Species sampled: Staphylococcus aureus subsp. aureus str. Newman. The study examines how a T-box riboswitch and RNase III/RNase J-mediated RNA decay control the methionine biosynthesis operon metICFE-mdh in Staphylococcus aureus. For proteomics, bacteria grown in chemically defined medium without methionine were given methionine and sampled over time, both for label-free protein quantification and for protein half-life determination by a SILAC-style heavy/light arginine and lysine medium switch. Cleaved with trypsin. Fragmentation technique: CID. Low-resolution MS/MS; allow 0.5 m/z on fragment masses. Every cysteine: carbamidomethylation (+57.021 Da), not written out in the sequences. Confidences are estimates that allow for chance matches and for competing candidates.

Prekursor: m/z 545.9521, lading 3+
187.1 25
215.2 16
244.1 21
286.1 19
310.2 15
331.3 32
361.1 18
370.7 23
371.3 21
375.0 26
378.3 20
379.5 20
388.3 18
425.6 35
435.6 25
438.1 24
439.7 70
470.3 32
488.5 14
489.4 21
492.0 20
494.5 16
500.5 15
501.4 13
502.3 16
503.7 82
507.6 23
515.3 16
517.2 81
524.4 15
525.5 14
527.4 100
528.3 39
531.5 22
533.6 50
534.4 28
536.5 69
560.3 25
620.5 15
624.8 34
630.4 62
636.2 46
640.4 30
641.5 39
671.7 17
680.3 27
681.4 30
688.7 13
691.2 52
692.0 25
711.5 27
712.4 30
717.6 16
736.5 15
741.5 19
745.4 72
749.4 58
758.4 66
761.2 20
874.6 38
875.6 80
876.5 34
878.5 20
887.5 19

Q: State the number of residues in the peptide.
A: Its length is 13 residues.

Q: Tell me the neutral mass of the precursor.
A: Taking the proton mass 1.00728 off the m/z and then multiplying by 3 gives 1634.834 Da.

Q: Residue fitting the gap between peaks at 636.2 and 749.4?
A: The gap equals 113.2 and corresponds to leucine or isoleucine (L/I), which has a residue mass of 113.1.

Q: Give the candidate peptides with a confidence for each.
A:
#1 CKEFALEQIELQK (prob. 99%)

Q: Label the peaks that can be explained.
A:
m/z 503.7: b8++
m/z 745.4: b12++
m/z 439.7: b7++
m/z 536.5: y9++
m/z 758.4: y6
m/z 630.4: y5
m/z 749.4: b6
m/z 636.2: b5
m/z 624.8: b10++
m/z 681.4: b11++
m/z 560.3: b9++
m/z 878.5: b7
m/z 887.5: y7
m/z 388.3: y3
m/z 736.5: b12-H2O++

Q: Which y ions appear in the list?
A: y3, y5, y6, y7 and y9.

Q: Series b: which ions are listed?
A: b5, b6, b7, b8, b9, b10, b11 and b12.

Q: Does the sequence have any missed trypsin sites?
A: n = 1; after K2.

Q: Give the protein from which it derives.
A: Isoleucine--tRNA ligase (ileS, A6QG93), residues 124 to 136.